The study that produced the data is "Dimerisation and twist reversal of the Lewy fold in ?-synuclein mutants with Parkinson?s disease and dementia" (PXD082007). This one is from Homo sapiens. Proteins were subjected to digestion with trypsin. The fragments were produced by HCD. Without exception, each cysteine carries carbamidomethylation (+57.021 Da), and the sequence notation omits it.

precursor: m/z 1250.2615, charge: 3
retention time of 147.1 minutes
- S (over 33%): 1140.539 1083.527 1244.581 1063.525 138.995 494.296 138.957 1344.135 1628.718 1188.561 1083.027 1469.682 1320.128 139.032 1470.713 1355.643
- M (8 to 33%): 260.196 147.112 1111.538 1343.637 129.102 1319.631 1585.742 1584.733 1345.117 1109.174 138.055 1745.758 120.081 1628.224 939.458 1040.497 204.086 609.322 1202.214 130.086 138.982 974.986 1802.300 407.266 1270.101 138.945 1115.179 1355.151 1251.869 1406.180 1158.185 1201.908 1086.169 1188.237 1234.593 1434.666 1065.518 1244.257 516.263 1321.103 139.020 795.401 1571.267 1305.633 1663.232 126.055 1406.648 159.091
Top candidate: ADRAGVLAGHDNRVSCLGVTDDGMAVATGSWDSFLK 90%
Mods: only the fixed ones
Calculated mass: 3747.7733 Da
Precursor error: -2.8 ppm
Explained intensity: 66%
Backbone bonds with an ion: 16 of 35
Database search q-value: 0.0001
Measured neutral mass: 3747.763 Da
Interpreted peaks: F immonium (120.081), y1-H2O (129.102), y1-NH3 (130.086), y1 (147.112), W immonium (159.091), y2 (260.196), y3 (407.266), y4 (494.296), y5 (609.322), y6 (795.401), y8 (939.458), b19²⁺ (974.986), y9 (1040.497), b11 (1063.525), b21²⁺ (1083.027), b21²⁺ 13C (1083.527), y10 (1111.538), b22²⁺ (1140.539), y34³⁺ (1188.237), b24²⁺ (1234.593), precursor-H2O³⁺ (1244.257), precursor-NH3³⁺ (1244.581), b25²⁺ (1270.101), b26²⁺ (1319.631), b26²⁺ 13C (1320.128), y25²⁺ (1343.637), y25²⁺ 13C (1344.135), b27²⁺ (1355.151), b27²⁺ 13C (1355.643), y14 (1469.682), y15 (1584.733), y15 13C (1585.742), b32²⁺ (1628.224), b32²⁺ 13C (1628.718), b33-NH3²⁺ (1663.232)